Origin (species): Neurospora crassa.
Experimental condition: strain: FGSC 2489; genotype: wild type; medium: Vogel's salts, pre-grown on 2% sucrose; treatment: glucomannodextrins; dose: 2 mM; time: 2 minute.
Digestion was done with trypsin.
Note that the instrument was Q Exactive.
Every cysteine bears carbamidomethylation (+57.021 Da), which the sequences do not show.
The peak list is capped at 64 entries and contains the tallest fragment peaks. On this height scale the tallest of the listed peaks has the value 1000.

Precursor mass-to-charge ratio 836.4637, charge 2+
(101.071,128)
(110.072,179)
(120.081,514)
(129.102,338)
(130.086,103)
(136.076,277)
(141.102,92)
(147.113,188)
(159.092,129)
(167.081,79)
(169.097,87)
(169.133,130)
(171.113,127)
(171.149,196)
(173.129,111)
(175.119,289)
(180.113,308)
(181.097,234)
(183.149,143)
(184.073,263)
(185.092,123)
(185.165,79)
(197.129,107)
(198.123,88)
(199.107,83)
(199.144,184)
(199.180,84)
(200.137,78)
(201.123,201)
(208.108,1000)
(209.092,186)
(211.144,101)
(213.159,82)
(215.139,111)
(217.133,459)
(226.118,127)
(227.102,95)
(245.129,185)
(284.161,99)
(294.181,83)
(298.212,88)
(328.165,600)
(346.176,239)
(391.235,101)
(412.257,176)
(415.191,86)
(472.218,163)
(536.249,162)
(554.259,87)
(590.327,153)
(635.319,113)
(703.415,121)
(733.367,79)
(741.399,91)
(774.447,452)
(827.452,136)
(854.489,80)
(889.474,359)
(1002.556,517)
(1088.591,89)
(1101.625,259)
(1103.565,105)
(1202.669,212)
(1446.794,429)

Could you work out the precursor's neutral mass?
1670.913 Da, from (m/z − 1.00728) × 2.

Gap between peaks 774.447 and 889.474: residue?
The distance between the peaks is 115.027, which fits the residue mass of aspartate (D), 115.027.

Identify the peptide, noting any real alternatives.
* QPPFTVLDALSASGLR: 90%

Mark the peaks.
175.119: y1
590.327: y6
703.415: y7
774.447: y8
889.474: y9
1002.556: y10
1101.625: y11
1202.669: y12
1446.794: y14
226.118: b2
208.108: b2-H2O
209.092: b2-NH3
554.259: b5-NH3
101.071: a1
198.123: a2
827.452: precursor-H2O^2+
171.113: internal GL
173.129: internal TV-CO
185.165: internal VL-CO
201.123: internal TV
213.159: internal VL
217.133: internal PF-CO
245.129: internal PF
328.165: internal PFT-H2O
346.176: internal PFT
120.081: Imm-F

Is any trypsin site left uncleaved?
Missed sites: 0.

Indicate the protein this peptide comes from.
tRNA (guanine(26)-N(2))-dimethyltransferase (NCU06336, Q7S9X0), residues 206 to 221.